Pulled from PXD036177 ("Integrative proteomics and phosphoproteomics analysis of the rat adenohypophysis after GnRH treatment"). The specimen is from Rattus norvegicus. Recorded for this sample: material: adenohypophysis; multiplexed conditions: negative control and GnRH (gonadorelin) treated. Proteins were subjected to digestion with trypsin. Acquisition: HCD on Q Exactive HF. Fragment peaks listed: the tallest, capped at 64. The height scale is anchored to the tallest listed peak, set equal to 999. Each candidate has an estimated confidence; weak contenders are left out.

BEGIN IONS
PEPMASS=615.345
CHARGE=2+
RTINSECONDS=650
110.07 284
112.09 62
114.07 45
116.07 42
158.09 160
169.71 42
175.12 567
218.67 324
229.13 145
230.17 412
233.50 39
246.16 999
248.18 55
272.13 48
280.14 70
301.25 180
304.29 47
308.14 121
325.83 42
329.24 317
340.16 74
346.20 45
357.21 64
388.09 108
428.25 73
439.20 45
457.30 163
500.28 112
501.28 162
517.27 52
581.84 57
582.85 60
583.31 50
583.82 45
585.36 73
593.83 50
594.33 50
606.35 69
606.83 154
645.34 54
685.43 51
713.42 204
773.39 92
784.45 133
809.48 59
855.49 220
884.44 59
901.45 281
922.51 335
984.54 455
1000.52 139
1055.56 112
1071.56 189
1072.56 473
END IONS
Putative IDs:
1. [+229.1629]-VQQQAAEAR (firm)
Elemental formula: C48[13C]4H89N16[15N]O17 | Intensity explained: 58% | Bonds covered: 8 of 8 | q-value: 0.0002 | Protein match: Large ribosomal subunit protein mL64 (Gadd45gip1, Q5XJW2)
Annotation:
imm. R-17 112.09
y1-17 158.09
y1 175.12
y2-17 229.13
tag ion 230.17
y2 246.16
internal AAE 272.13
a1 301.25
b1 329.24
b2 457.30
y5 517.27
b3 585.36
parent-17(2+) 606.83
y6 645.34
b4 713.42
y7 773.39
b5 784.45
b6 855.49
y8 901.45
b7 984.54
b8 1055.56